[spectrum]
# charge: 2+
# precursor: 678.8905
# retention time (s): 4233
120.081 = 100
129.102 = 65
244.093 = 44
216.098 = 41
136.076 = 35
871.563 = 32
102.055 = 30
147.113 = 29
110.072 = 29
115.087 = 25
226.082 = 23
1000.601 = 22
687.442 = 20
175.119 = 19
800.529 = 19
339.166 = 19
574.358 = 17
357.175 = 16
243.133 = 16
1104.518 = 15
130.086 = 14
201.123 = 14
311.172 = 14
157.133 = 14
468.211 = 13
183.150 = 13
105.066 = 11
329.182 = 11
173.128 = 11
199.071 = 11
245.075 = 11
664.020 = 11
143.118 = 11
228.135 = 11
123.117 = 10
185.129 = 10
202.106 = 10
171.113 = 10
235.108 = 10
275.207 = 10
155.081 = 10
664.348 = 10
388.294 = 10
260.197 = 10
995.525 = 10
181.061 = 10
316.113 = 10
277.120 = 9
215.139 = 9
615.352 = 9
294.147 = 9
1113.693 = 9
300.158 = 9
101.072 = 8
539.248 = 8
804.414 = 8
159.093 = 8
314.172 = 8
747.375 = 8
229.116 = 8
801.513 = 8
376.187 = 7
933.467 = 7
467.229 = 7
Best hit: not identified

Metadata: Digested with trypsin. Fragmentation was carried out by HCD, with Q Exactive HF-X as the instrument.